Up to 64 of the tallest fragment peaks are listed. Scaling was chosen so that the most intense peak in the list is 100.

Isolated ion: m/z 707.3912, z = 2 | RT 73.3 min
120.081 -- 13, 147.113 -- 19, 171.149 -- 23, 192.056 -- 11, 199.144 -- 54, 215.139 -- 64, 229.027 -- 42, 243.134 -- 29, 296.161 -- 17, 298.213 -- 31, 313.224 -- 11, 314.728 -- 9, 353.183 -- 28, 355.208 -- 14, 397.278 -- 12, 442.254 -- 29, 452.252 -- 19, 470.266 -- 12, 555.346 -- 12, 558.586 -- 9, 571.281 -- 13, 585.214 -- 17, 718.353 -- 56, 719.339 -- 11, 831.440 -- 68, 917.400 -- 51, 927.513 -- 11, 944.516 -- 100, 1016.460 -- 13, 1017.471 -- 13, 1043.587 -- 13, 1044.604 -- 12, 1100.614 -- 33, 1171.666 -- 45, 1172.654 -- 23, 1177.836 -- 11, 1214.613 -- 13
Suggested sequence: ELAGVLIFESHAK (99%)
Formula: C65H104N16O19
Calculated mass: 1412.7664 Da
Precursor mass error: +1.0 ppm
Cleavages seen: 9 of 12
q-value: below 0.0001
Precursor neutral mass: 1412.768 Da
Matched peaks:
120.081 -- 13 <immonium F>, 147.113 -- 19 <y1>, 171.149 -- 23 <unknown>, 192.056 -- 11 <unknown>, 199.144 -- 54 <unknown>, 215.139 -- 64 <a2>, 229.027 -- 42 <unknown>, 243.134 -- 29 <b2>, 296.161 -- 17 <b3-18>, 298.213 -- 31 <unknown>, 313.224 -- 11 <unknown>, 314.728 -- 9 <unknown>, 353.183 -- 28 <b4-18>, 355.208 -- 14 <y3>, 397.278 -- 12 <unknown>, 442.254 -- 29 <unknown>, 452.252 -- 19 <b5-18>, 470.266 -- 12 <b5>, 555.346 -- 12 <unknown>, 558.586 -- 9 <unknown>, 571.281 -- 13 <y5>, 585.214 -- 17 <unknown>, 718.353 -- 56 <y6>, 719.339 -- 11 <unknown>, 831.440 -- 68 <y7>, 917.400 -- 51 <unknown>, 927.513 -- 11 <unknown>, 944.516 -- 100 <y8>, 1016.460 -- 13 <unknown>, 1017.471 -- 13 <unknown>, 1043.587 -- 13 <y9>, 1044.604 -- 12 <unknown>, 1100.614 -- 33 <y10>, 1171.666 -- 45 <y11>, 1172.654 -- 23 <unknown>, 1177.836 -- 11 <unknown>, 1214.613 -- 13 <unknown>

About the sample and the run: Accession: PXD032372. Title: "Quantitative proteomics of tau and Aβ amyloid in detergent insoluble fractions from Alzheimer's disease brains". Organism of origin: Homo sapiens. Recorded for this sample: material: frontal cortex; clinical group: Alzheimer's disease. Protease: trypsin. Fragmentation: HCD; instrument: Orbitrap Eclipse.